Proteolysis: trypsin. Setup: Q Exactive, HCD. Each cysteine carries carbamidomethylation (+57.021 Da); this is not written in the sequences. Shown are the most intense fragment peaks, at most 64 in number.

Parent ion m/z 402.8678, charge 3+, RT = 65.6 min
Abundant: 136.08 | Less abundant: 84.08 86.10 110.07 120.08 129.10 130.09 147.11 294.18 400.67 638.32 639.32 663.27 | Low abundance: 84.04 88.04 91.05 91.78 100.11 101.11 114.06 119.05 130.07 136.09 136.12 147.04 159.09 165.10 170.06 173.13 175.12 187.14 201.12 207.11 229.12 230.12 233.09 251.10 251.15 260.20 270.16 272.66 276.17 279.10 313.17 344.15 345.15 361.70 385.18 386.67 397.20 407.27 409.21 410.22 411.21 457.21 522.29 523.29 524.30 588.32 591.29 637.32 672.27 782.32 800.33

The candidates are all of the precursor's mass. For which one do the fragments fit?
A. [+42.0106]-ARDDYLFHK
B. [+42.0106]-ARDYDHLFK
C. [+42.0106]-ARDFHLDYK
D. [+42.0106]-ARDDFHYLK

The answer is B. How many b and y ions match? 6 for A, 11 for B, 4 for C and 5 for D.

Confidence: near certain
Ion assignments: 84.08 imm K-NH3, 86.10 imm L/I, 88.04 imm D, 101.11 imm K, 110.07 imm H, 114.06 b1, 120.08 imm F, 129.10 y1-H2O, 130.09 y1-NH3, 136.08 imm Y, 147.11 y1, 251.10 internal DY-CO, 251.15 internal HL, 270.16 b2, 272.66 y4^2, 276.17 y2-H2O, 279.10 internal DY, 294.18 y2, 385.18 b3, 397.20 p-NH3^3, 400.67 b6^2, 407.27 y3, 457.21 b7^2, 663.27 b5, 782.32 b6-H2O, 800.33 b6